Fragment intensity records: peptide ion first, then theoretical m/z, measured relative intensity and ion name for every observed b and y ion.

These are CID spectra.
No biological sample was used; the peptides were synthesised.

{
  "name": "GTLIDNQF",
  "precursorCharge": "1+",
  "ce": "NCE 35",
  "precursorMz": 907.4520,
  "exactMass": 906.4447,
  "msms": [[294.14,38,"y2"],[385.24,77,"b4"],[408.19,115,"y3"],[500.27,58,"b5"],[523.21,192,"y4"],[614.31,230,"b6"],[636.30,288,"y5"],[742.37,999,"b7"],[749.38,288,"y6"]]
}

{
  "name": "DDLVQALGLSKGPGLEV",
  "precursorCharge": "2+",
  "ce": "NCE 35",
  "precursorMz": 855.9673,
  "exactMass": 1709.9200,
  "msms": [[344.15,64,"b3"],[360.21,32,"y3"],[443.21,74,"b4"],[450.26,21,"y9++"],[514.29,149,"y5"],[535.32,21,"y11++"],[571.27,436,"b5"],[599.33,42,"b12++"],[634.86,64,"y13++"],[642.31,234,"b6"],[647.85,32,"b13++"],[676.36,138,"b14++"],[684.40,74,"y14++"],[699.40,436,"y7"],[732.91,298,"b15++"],[740.94,234,"y15++"],[755.39,489,"b7"],[786.44,765,"y8"],[797.43,999,"b16++"],[798.45,234,"y16++"],[812.41,351,"b8"],[899.52,234,"y9"],[925.50,478,"b9"],[956.54,819,"y10"],[1012.53,340,"b10"],[1069.63,223,"y11"],[1140.63,393,"b11"],[1197.65,202,"b12"],[1268.72,106,"y13"],[1351.72,42,"b14"],[1367.79,21,"y14"],[1464.81,159,"b15"]]
}

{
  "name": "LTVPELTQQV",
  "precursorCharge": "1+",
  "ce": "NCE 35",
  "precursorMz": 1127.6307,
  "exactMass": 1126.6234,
  "msms": [[475.25,20,"y4"],[540.30,20,"b5"],[588.34,50,"y5"],[653.39,50,"b6"],[754.43,20,"b7"],[814.43,999,"y7"],[882.49,90,"b8"],[913.50,140,"y8"],[1010.55,230,"b9"],[1014.55,20,"y9"]]
}

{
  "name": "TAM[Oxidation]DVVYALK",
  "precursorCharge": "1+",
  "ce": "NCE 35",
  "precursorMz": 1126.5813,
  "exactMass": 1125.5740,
  "msms": [[331.23,32,"y3"],[435.15,150,"b4"],[494.30,999,"y4"],[534.22,204,"b5"],[593.37,451,"y5"],[633.29,376,"b6"],[692.43,838,"y6"],[796.35,279,"b7"],[807.46,183,"y7"],[867.39,752,"b8"],[954.50,75,"y8"],[980.48,569,"b9"],[1025.53,21,"y9"]]
}

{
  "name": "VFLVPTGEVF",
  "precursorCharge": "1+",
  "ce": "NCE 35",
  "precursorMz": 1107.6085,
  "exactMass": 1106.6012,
  "msms": [[360.23,20,"b3"],[459.30,30,"b4"],[649.32,999,"y6"],[714.42,20,"b7"],[748.39,160,"y7"],[843.46,280,"b8"],[861.47,30,"y8"],[942.53,420,"b9"]]
}

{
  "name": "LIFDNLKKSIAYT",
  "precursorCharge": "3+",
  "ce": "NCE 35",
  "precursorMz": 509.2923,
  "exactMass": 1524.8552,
  "msms": [[227.18,85,"b2"],[519.30,11,"y9++"],[576.82,11,"y10++"],[650.35,999,"y11++"],[703.91,53,"b12++"],[706.89,128,"y12++"]]
}

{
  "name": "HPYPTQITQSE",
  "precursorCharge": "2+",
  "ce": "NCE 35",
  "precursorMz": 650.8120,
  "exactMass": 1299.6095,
  "msms": [[235.09,210,"y2"],[363.15,80,"y3"],[398.18,60,"b3"],[419.22,40,"b7++"],[464.20,270,"y4"],[469.74,80,"b8++"],[495.24,10,"b4"],[533.77,200,"b9++"],[577.28,999,"y5"],[596.28,50,"b5"],[705.34,30,"y6"],[724.34,120,"b6"],[837.43,609,"b7"],[903.44,80,"y8"],[938.47,230,"b8"],[1066.51,619,"y9"],[1153.56,110,"b10"]]
}